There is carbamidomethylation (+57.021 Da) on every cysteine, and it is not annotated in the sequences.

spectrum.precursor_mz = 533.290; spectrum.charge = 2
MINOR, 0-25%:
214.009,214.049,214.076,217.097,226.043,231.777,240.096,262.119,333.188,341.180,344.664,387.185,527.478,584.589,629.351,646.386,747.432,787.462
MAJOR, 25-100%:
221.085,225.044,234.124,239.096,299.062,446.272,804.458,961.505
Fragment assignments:
* 333.188 = y3
* 446.272 = y4
* 646.386 = y5
* 747.432 = y6
* 804.458 = y7
* 262.119 = b2
* 234.124 = a2
Best hit: NFGTK(+72.02)ISAR
Probability: 90%
Explained intensity: 39%
Cleavages seen: 5 of 8
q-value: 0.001
Species: Homo sapiens
Neutral mass: 1064.565 Da
Stretches of unproven order: N1-F2, S7-R9

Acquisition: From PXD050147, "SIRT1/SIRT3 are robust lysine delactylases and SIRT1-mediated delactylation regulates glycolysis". Sample source (organism): Homo sapiens. Conditions of this sample: strain: HepG2; material: cells; health: hepatoblastoma; genotype: wild type; extract: lysine lactylation peptide enrichment (pan anti-Kla). For digestion, trypsin was used. Mass spectrometer: Q Exactive HF. Fragmentation method: HCD.